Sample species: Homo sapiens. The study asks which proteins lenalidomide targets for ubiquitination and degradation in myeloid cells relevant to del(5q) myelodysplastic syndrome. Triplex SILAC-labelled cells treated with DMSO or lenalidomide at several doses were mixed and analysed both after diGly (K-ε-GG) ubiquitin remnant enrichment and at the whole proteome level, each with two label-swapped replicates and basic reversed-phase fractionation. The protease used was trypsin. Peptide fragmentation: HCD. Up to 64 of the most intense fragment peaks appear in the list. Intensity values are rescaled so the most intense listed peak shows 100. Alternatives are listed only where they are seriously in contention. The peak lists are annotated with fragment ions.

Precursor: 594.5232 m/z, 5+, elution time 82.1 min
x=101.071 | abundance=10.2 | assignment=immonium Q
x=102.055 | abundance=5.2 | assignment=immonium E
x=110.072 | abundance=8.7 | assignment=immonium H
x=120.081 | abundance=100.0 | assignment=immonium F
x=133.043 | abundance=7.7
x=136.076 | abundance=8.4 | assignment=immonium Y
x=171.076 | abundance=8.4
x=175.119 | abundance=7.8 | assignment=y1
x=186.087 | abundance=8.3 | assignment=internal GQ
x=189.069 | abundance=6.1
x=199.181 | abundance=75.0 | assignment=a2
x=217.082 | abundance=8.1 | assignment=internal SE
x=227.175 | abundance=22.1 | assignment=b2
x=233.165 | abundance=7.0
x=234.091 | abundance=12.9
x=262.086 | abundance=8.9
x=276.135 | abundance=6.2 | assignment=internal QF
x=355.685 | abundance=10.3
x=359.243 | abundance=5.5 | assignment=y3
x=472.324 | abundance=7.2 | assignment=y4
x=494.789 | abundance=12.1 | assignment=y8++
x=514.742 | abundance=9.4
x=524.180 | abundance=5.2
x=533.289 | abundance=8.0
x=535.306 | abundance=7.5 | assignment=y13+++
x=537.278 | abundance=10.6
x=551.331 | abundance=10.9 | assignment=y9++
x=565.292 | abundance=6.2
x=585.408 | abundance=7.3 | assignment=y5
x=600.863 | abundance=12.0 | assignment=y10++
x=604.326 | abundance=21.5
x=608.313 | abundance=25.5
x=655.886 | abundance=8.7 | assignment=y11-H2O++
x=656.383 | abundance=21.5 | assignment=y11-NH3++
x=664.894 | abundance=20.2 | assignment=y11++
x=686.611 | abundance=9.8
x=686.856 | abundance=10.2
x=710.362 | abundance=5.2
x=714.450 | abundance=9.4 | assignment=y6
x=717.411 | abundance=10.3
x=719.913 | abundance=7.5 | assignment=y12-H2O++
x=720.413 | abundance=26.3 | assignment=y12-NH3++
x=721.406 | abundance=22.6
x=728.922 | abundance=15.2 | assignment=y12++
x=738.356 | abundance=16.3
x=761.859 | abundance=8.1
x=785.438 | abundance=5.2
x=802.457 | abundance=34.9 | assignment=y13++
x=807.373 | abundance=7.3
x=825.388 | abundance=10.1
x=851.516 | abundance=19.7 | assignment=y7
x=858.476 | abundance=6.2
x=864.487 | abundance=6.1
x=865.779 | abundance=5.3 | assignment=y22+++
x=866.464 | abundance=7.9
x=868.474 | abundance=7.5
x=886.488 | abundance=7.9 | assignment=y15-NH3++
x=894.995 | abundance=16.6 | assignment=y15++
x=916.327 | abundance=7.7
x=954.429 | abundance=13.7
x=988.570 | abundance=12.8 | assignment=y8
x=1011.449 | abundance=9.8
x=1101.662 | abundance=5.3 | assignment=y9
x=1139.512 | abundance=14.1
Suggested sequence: IIFYRDGVSEGQFQQVLHHELLAIR
Est. probability: 99%
Modified residues: none; Elemental formula: C136H210N38O37; Error: +2.6 ppm; Neutral mass: 2967.580 Da